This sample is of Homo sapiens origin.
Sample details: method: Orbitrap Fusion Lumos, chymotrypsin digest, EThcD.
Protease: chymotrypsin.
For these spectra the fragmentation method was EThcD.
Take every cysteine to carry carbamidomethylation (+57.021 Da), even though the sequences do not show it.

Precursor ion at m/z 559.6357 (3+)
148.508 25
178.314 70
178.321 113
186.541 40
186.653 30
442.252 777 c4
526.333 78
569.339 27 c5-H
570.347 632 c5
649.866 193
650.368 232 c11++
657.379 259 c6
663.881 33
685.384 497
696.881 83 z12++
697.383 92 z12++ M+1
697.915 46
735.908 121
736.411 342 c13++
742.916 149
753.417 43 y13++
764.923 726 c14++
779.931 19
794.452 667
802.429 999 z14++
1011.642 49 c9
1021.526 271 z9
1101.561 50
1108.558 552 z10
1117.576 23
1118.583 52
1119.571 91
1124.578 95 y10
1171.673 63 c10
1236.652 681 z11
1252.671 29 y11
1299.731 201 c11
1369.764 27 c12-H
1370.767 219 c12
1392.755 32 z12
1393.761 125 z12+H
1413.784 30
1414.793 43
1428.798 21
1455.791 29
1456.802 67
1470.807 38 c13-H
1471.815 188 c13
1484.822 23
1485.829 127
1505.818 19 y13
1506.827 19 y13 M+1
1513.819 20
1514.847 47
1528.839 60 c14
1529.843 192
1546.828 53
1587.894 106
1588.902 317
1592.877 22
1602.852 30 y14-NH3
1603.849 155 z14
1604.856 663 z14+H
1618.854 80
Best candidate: GNPRKSKLICQATGF (0.99)
Formula: C72H121N23O21S | Bonds covered: 12 of 14 | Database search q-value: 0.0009 | Neutral mass: 1675.885 Da | Residues the ladder does not order: K7-I9